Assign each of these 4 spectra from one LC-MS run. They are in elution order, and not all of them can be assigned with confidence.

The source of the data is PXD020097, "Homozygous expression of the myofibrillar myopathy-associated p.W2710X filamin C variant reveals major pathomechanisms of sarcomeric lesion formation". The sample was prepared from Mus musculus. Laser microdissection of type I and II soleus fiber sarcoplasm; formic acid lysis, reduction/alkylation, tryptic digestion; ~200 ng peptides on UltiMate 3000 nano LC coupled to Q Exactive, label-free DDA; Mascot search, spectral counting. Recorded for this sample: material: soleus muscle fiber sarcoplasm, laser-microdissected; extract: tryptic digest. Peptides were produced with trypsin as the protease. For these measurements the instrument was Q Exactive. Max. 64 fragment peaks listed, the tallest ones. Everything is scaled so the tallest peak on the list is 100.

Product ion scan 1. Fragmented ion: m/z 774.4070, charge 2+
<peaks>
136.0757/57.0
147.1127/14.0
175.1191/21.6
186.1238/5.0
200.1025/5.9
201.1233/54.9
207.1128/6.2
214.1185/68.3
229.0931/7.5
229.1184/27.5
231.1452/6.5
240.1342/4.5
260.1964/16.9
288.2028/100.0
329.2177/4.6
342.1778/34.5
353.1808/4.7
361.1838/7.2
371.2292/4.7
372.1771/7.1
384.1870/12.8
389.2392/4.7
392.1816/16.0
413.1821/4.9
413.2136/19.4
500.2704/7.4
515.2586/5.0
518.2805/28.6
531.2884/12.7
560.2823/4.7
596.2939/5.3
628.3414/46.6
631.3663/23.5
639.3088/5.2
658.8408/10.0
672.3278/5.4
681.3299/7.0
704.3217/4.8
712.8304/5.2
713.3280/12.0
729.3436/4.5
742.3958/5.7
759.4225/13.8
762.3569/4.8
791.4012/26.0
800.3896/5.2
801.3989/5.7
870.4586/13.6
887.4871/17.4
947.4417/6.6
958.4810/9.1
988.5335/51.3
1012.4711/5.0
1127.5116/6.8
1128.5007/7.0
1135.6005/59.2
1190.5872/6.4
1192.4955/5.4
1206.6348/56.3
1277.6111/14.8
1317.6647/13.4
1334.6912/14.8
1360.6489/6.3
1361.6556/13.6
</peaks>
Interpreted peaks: 147.1127 [y1], 260.1964 [y2], 389.2392 [y3], 518.2805 [y4], 631.3663 [y5], 759.4225 [y6], 887.4871 [y7], 988.5335 [y8], 1135.6005 [y9], 1206.6348 [y10], 1334.6912 [y11], 214.1185 [b2], 342.1778 [b3], 413.2136 [b4], 560.2823 [b5], 371.2292 [y3-H2O], 500.2704 [y4-H2O], 742.3958 [y6-NH3], 870.4586 [y7-NH3], 1317.6647 [y11-NH3], 658.8408 [y11-H2O²⁺], 186.1238 [a2], 200.1025 [int QA], 372.1771 [int IEE]
Possible identities:
1) GK(fo)QAFTQQIEELK	90%
Mass error: +0.2 ppm; Backbone bonds with an ion: 11 of 12

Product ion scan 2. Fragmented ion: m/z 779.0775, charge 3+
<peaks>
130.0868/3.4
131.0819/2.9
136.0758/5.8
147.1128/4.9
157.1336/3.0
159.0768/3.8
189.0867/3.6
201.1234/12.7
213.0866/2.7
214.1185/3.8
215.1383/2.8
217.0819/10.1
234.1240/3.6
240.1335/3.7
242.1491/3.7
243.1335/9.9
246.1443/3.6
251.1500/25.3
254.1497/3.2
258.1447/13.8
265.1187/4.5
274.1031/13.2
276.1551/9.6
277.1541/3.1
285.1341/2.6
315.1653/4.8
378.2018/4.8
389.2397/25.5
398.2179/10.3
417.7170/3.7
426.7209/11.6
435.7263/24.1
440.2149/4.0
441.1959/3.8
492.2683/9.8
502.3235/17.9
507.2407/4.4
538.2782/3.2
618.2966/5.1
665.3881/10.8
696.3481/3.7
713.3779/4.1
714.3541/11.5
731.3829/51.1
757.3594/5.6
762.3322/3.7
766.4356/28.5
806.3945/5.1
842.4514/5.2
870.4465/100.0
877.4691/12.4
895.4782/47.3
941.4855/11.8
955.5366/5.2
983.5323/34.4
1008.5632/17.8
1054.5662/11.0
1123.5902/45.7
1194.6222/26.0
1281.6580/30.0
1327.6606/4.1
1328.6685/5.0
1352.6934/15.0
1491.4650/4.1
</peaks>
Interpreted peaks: 147.1128 [y1], 276.1551 [y2], 389.2397 [y3], 502.3235 [y4], 665.3881 [y5], 766.4356 [y6], 895.4782 [y7], 1008.5632 [y8], 1123.5902 [y9], 1194.6222 [y10], 1281.6580 [y11], 1352.6934 [y12], 251.1500 [b2], 398.2179 [b3], 714.3541 [b7], 870.4465 [b8], 435.7263 [b8²⁺], 983.5323 [b9], 492.2683 [b9²⁺], 1054.5662 [b10], 1327.6606 [b13], 130.0868 [y1-NH3], 258.1447 [y2-H2O], 877.4691 [y7-H2O], 538.2782 [b5-H2O], 696.3481 [b7-H2O], 426.7209 [b8-H2O²⁺], 842.4514 [a8], 955.5366 [a9], 131.0819 [int GT-CO], 159.0768 [int GT], 214.1185 [int GK(fo)], 215.1383 [int IE-CO], 243.1335 [int IE], 265.1187 [int TY], 274.1031 [int SAD], 277.1541 [int YL], 285.1341 [int HF], 315.1653 [int TGK(fo)], 378.2018 [int TYL], 136.0758 [immonium Y], 1328.6685 [b13 13C]
Possible identities:
1) IHFGTTGK(fo)LASADIETYLLEK	90%
Mass error: -0.0 ppm; Backbone bonds with an ion: 16 of 20

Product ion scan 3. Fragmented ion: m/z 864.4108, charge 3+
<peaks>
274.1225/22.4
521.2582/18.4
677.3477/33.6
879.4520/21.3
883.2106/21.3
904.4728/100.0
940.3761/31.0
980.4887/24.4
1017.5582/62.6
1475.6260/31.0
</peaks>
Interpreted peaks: 521.2582 [y5], 677.3477 [y6], 904.4728 [y8], 1017.5582 [y9], 1475.6260 [b13], 940.3761 [b8-H2O]
Possible identities:
1) EGNDLYHEMIESGVINLK(fo)DATSK	40%

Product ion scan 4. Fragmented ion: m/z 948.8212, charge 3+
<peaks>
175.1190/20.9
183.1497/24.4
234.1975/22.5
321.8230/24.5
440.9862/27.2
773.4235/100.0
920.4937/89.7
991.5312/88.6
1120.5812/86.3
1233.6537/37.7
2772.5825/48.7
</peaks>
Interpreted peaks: 175.1190 [y1], 773.4235 [y7], 920.4937 [y8], 991.5312 [y9], 1120.5812 [y10], 1233.6537 [y11]
Possible identities:
1) MQGTLEDQIISANPLLEAFGNAK(fo)TVR	40%